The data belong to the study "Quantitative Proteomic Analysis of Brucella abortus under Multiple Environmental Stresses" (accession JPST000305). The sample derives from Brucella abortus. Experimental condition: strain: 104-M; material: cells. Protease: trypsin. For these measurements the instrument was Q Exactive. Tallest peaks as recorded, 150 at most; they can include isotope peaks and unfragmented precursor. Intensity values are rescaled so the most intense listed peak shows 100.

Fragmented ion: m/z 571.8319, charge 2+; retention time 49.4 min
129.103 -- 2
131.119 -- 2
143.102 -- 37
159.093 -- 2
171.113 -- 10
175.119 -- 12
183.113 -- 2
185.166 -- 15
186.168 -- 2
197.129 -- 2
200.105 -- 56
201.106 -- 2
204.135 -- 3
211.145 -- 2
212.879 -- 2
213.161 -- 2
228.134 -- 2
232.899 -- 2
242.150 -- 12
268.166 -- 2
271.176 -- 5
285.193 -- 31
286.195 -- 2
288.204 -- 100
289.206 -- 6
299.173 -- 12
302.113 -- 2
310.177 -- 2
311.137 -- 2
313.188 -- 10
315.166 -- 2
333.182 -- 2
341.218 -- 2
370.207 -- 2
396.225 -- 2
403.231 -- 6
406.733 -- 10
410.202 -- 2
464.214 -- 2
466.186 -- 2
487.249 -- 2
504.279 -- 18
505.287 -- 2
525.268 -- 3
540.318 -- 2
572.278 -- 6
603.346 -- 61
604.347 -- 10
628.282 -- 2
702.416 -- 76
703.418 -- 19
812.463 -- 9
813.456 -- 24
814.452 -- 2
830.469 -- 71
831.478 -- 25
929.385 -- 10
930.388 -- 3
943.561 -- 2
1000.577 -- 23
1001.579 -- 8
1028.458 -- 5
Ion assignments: {"175.119": "y1 +R", "288.204": "y2 +L", "403.231": "y3 +D", "504.279": "y4 +T", "603.346": "y5 +V", "702.416": "y6 +V", "830.469": "y7 +Q", "943.561": "y8 +L", "1000.577": "y9 +G", "200.105": "b3 +AAG", "313.188": "b4 +L", "540.318": "b6 +QV", "271.176": "y2-NH3", "487.249": "y4-NH3", "812.463": "y7-H2O", "813.456": "y7-NH3", "406.733": "y7-H2O^2+", "285.193": "a4", "171.113": "internal GL", "228.134": "internal QV", "242.150": "internal LQ", "299.173": "internal GLQ", "341.218": "internal LQV", "370.207": "internal AGLQ", "201.106": "b3 isotope", "286.195": "a4 isotope", "289.206": "y2 isotope", "505.287": "y4 isotope", "604.347": "y5 isotope", "703.418": "y6 isotope", "814.452": "y7-NH3 isotope", "831.478": "y7 isotope", "1001.579": "y9 isotope"}
Match: AAGLQVVTDLR
Estimated probability: 0.99
Modified residues: none | Formula: C49H87N15O16 | Explained intensity: 84% | Bond coverage: 9 of 10 | Protein match: Threonine--tRNA ligase (thrS, Q57D65) | Protein's organism: Brucella abortus